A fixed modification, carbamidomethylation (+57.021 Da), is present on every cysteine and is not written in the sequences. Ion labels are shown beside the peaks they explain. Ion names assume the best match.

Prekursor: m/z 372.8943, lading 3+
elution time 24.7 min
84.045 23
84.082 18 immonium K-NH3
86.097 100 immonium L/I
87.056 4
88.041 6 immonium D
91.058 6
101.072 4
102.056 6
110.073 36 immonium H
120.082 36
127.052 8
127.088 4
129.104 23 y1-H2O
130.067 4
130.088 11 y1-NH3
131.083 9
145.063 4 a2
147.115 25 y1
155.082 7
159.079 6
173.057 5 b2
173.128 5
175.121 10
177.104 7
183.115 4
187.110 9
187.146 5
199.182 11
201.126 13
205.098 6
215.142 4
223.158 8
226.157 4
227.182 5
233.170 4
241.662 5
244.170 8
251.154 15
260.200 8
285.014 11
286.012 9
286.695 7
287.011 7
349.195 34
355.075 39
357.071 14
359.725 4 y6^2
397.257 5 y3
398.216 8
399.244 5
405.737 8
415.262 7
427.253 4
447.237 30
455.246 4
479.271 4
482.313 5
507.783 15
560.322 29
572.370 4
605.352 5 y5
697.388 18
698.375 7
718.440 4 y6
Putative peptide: GDLILAHLHK
P(correct): 0.55
Also possible: other (0.45)
Observed mass: 1115.661 Da

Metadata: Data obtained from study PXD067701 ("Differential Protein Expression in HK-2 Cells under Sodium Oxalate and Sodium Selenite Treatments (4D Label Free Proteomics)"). The sample analysed here came from Homo sapiens. Experimental condition: strain: HK-2; material: cells. Enzyme used for proteolysis: trypsin. The instrument in this experiment was Q Exactive; ions were fragmented by HCD.